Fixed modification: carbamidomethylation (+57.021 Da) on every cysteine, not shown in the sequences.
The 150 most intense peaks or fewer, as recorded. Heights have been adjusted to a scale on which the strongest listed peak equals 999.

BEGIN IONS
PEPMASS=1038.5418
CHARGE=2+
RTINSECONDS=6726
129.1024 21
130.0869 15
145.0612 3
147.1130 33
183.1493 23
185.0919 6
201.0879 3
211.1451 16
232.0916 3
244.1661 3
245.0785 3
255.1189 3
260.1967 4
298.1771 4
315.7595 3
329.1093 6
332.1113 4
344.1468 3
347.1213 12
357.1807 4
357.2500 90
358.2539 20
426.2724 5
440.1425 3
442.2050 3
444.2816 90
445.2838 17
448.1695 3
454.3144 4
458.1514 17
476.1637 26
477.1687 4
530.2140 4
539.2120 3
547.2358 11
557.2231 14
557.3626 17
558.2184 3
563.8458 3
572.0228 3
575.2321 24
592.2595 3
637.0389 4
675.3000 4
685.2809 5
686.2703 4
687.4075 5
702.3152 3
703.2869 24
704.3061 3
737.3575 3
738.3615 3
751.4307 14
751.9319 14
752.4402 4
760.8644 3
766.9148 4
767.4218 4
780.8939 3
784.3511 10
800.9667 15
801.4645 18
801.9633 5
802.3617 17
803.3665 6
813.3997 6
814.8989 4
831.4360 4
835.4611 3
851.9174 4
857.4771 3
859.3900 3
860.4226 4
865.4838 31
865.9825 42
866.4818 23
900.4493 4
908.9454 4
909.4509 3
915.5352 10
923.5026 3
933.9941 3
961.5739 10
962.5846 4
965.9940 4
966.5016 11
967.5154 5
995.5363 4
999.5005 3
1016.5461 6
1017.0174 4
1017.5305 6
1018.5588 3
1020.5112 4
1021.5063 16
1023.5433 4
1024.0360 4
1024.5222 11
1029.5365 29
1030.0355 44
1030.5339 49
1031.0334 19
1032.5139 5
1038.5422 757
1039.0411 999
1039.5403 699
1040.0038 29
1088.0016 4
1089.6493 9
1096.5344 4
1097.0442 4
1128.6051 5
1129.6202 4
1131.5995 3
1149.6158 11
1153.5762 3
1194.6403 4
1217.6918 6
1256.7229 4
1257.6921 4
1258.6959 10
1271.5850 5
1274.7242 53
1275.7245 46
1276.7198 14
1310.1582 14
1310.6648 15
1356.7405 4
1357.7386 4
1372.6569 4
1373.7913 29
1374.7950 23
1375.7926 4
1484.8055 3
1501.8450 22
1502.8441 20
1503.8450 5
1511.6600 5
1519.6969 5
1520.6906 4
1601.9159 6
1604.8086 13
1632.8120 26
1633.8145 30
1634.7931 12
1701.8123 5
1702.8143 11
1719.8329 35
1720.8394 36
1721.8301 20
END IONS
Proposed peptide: SGSDEVQVGQQRTFISPIK (prob. 99%)
Modifications: none
Formula: C89H146N26O31
Calculated mass: 2075.0647 Da
Precursor mass error: +2.1 ppm
Matched intensity: 92%
Bonds covered: 17 of 18
Protein: Complement C3 (C3, P01024)
Neutral mass: 2075.069 Da
Fragment assignments:
ion	m/z
y1-H2O	129.1024
y1-NH3	130.0869
b2	145.0612
y1	147.1130
int(PI-CO)	183.1493
int(SP)	185.0919
int(PI)	211.1451
b3	232.0916
int(DE)	245.0785
y2	260.1967
int(ISP)	298.1771
b4-H2O	329.1093
int(SDE)	332.1113
int(DEV)	344.1468
b4	347.1213
y3	357.2500
y3 M+1	358.2539
y4-H2O	426.2724
y4	444.2816
y4 M+1	445.2838
a5	448.1695
b5-H2O	458.1514
b5	476.1637
b5 M+1	477.1687
a6	547.2358
b6-H2O	557.2231
y5	557.3626
b6	575.2321
a7	675.3000
b7-H2O	685.2809
b7-NH3	686.2703
y12++	687.4075
b7	703.2869
y13++	751.4307
y13++ M+1	751.9319
y13++ M+2	752.4402
b8-H2O	784.3511
y14++	800.9667
y14++ M+1	801.4645
y14++ M+2	801.9633
b8	802.3617
b8 M+1	803.3665
b16-NH3++	851.9174
b9	859.3900
b16++	860.4226
y15++	865.4838
y15++ M+1	865.9825
y15++ M+2	866.4818
b17-NH3++	900.4493
b17++	908.9454
b17++ M+1	909.4509
y8	961.5739
y8 M+1	962.5846
y17++	966.5016
precursor-H2O++	1029.5365
precursor-NH3++	1030.0355
precursor-NH3++ M+1	1030.5339
precursor-NH3++ M+2	1031.0334
precursor++	1038.5422
precursor++ M+1	1039.0411
precursor++ M+2	1039.5403
y9	1089.6493
y10	1217.6918
y11-H2O	1256.7229
y11-NH3	1257.6921
b12	1271.5850
y11	1274.7242
y11 M+1	1275.7245
y11 M+2	1276.7198
y12-NH3	1356.7405
y12-NH3 M+1	1357.7386
b13	1372.6569
y12	1373.7913
y12 M+1	1374.7950
y12 M+2	1375.7926
y13-NH3	1484.8055
y13	1501.8450
y13 M+1	1502.8441
y13 M+2	1503.8450
b14	1519.6969
b14 M+1	1520.6906
a15	1604.8086
b15	1632.8120
b15 M+1	1633.8145
b16-H2O	1701.8123
b16-NH3	1702.8143
b16	1719.8329
b16 M+1	1720.8394
b16 M+2	1721.8301

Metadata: Taxon: Homo sapiens. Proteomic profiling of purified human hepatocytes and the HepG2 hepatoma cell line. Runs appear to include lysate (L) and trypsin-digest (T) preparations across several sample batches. The sample: method: Q Exactive, LC-MS/MS. Digestion of the proteins employed trypsin. The peptide ions were fragmented by HCD.